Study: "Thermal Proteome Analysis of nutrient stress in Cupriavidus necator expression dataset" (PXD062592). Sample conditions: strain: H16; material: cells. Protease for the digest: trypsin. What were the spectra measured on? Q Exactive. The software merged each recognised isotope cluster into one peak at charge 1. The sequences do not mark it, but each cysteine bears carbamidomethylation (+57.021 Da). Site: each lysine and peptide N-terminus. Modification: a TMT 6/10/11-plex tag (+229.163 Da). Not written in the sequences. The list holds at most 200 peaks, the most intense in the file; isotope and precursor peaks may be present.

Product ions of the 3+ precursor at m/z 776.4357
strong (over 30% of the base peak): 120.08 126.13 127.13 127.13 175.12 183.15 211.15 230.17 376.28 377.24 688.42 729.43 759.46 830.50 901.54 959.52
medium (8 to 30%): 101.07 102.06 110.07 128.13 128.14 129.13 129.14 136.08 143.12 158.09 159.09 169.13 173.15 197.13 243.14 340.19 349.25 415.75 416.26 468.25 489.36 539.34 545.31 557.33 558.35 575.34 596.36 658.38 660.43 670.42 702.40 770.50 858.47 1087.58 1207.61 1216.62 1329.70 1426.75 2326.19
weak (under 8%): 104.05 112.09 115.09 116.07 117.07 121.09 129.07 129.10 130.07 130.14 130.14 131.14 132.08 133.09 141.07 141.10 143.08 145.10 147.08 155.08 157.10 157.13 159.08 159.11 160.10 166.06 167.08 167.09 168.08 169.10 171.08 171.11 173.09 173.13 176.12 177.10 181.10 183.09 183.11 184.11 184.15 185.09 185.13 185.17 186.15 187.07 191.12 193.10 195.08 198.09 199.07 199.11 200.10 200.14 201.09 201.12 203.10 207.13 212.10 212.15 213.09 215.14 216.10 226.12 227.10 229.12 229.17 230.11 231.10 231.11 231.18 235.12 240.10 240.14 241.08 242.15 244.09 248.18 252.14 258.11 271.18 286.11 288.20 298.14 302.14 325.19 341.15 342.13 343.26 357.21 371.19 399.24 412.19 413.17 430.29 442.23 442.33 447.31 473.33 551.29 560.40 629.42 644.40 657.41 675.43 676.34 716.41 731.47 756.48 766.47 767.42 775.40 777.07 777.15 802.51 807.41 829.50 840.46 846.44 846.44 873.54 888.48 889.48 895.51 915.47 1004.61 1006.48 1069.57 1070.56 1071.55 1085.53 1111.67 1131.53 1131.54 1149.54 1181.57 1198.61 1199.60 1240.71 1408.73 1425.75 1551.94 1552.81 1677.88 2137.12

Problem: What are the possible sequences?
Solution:
1) FPTLAAAPLEQTEALEQLR - 0.99

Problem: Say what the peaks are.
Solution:
* 101.07 = Q immonium
* 102.06 = E immonium
* 112.09 = R-NH3 immonium
* 115.09 = int. AA-CO
* 120.08 = F immonium
* 121.09 = F immonium isotope
* 126.13 = reporter ion
* 127.13 = reporter ion
* 127.13 = reporter ion
* 128.13 = reporter ion
* 128.14 = reporter ion
* 129.13 = reporter ion
* 129.14 = reporter ion
* 130.14 = reporter ion
* 130.14 = reporter ion
* 131.14 = reporter ion
* 141.10 = int. AP-CO
* 143.08 = int. AA
* 157.13 = int. LA-CO
* 158.09 = y1-NH3
* 169.10 = int. AP
* 171.11 = int. PT-CO
* 173.09 = int. EA-CO
* 175.12 = y1
* 176.12 = y1 isotope
* 181.10 = int. PT-H2O
* 183.15 = int. PL-CO
* 184.15 = int. PL-CO isotope
* 185.13 = int. LA
* 197.13 = int. TL-H2O
* 199.11 = int. PT
* 201.09 = int. EA
* 203.10 = int. TE-CO
* 211.15 = int. PL
* 212.10 = int. QT-H2O
* 212.15 = int. PL isotope
* 213.09 = int. TE-H2O
* 215.14 = int. TL
* 230.11 = int. QT
* 230.17 = intact tag
* 231.10 = int. TE
* 231.18 = intact tag isotope
* 240.10 = int. EQ-H2O
* 240.14 = int. AAP
* 242.15 = int. QL
* 243.14 = int. LE
* 258.11 = int. EQ
* 271.18 = y2-NH3
* 288.20 = y2
* 302.14 = int. TEA
* 340.19 = int. PLE
* 349.25 = a1
* 357.21 = int. TLAA
* 371.19 = int. LEQ
* 377.24 = b1
* 399.24 = y3-NH3
* 416.26 = y3
* 442.23 = int. ALEQ
* 468.25 = int. PLEQ
* 545.31 = y4
* 557.33 = b3-H2O
* 575.34 = b3
* 660.43 = a4
* 670.42 = b4-H2O
* 688.42 = b4
* 729.43 = y6
* 731.47 = a5
* 759.46 = b5
* 802.51 = a6
* 830.50 = b6
* 840.46 = y7-H2O
* 858.47 = y7
* 873.54 = a7
* 901.54 = b7
* 959.52 = y8
* 1069.57 = y9-H2O
* 1070.56 = y9-NH3
* 1087.58 = y9
* 1111.67 = b9
* 1198.61 = y10-H2O
* 1216.62 = y10
* 1240.71 = b10
* 1329.70 = y11
* 1426.75 = y12